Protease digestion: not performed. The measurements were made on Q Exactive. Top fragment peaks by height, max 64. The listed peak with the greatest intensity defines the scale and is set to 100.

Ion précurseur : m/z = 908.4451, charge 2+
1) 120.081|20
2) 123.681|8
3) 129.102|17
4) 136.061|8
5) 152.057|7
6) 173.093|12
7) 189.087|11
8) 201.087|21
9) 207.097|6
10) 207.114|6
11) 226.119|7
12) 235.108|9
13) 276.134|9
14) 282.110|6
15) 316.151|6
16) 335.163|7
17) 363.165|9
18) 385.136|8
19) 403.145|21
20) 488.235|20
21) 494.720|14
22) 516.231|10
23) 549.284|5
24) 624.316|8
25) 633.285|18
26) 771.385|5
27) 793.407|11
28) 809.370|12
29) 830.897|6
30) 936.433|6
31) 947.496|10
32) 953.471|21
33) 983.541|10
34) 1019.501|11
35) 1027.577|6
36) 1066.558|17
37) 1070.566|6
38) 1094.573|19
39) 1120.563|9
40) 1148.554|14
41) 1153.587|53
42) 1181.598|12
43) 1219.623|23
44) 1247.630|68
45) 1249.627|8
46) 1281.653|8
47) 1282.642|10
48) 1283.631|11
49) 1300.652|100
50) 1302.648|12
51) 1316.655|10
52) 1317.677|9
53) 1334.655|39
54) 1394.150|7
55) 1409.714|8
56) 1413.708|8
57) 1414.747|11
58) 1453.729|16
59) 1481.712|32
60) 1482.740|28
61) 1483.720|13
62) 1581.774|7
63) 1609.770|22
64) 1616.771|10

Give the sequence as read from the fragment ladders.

With a charge of 2+, the precursor at m/z 908.4451 amounts to 1814.876 Da as a neutral molecule.

The y series goes from the C-terminus, and its starting value is water plus a proton (19.018):
y2 207.097: +188.079 = a gap (could be G + M, or S + T, in either order)
y? 953.471: +746.374 = a gap (residues unknown)
y? 1066.558: +113.087 = L/I
y? 1153.587: +87.029 = S
y? 1300.652: +147.065 = F
Subtract the last y ion from the whole peptide (MH+): 515.23 = a gap (residues unknown)

b series read N-terminus first; origin at a proton (1.007):
b2 201.087: +200.080 = a gap (could be A + E, or C + P, in either order)
b4 403.145: +202.058 = a gap (could be A + M, or C + V, or D + S, in either order)
b5 516.231: +113.086 = L/I
b? 1019.501: +503.270 = a gap (residues unknown)
b? 1148.554: +129.053 = E
b? 1247.630: +99.076 = V
b? 1334.655: +87.025 = S
b? 1481.712: +147.057 = F
b? 1609.770: +128.058 = Q
MH+ less water exceeds the last b ion by 188.10, corresponding to a gap (residues unknown)

Joining the ladders at b 1019.501 and y 953.471: 156.08 = R

These singly charged ions give only part of the sequence: [200.080][202.058]LFSLREVSFQ[188.079]. Leu and Ile weigh the same, so both are written L.

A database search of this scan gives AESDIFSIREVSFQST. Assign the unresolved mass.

The gap of 200.080 is AE, calculated 200.080.
The gap of 202.058 is SD, calculated 202.059.
The gap of 188.079 is ST, calculated 188.080.
Peptide mass: 1814.869 Da (calculated).

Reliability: secure
Fragment ions:
207.097 y2
953.471 y8
1066.558 y9
1153.587 y10
1300.652 y11
201.087 b2
403.145 b4
516.231 b5
1019.501 b9
1148.554 b10
1247.630 b11
624.316 b11^2
1334.655 b12
1481.712 b13
1609.770 b14
189.087 y2-H2O
936.433 y8-NH3
1282.642 y11-H2O
1283.631 y11-NH3
385.136 b4-H2O
1316.655 b12-H2O
173.093 a2
488.235 a5
1120.563 a10
1219.623 a11
1453.729 a13
207.114 int FS-CO
235.108 int FS
276.134 int FQ
316.151 int SDI
363.165 int SFQ
120.081 Imm-F